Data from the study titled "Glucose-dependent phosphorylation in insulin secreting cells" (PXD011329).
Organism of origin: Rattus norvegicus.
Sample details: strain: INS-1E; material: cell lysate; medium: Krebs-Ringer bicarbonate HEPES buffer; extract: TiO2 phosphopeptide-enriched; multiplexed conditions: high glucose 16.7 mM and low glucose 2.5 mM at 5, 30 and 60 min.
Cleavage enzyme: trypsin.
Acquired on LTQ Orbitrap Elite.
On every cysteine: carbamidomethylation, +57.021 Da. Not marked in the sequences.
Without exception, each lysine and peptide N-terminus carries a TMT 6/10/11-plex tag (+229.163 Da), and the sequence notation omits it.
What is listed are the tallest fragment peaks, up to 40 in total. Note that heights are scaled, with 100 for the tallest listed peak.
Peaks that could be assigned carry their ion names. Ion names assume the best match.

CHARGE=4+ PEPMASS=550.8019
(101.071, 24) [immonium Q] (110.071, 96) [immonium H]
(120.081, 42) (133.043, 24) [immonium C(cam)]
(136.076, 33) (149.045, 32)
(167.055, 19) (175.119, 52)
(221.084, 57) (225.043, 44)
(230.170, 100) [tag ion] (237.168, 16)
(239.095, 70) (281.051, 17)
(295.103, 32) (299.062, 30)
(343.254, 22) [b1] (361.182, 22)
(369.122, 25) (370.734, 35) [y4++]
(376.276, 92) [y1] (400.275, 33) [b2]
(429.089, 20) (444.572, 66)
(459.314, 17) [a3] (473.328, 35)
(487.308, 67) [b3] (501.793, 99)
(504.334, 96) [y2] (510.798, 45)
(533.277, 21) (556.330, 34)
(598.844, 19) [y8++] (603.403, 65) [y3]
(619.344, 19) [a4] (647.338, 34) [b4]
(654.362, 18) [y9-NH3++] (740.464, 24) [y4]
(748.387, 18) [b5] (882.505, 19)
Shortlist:
1. IGSCTQQDVELHVQK (0.99)
PTMs: only the fixed ones | Formula: C88[13C]8H160N24[15N]2O30S | Calculated mass: 2199.1723 Da | Mass error: +2.8 ppm | Intensity explained: 49% | Bond coverage: 10 of 14 | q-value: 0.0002 | Source protein: Aspartate--tRNA ligase, cytoplasmic (Dars1, P15178) | Protein positions: 127-141 | Protein's organism: Rattus norvegicus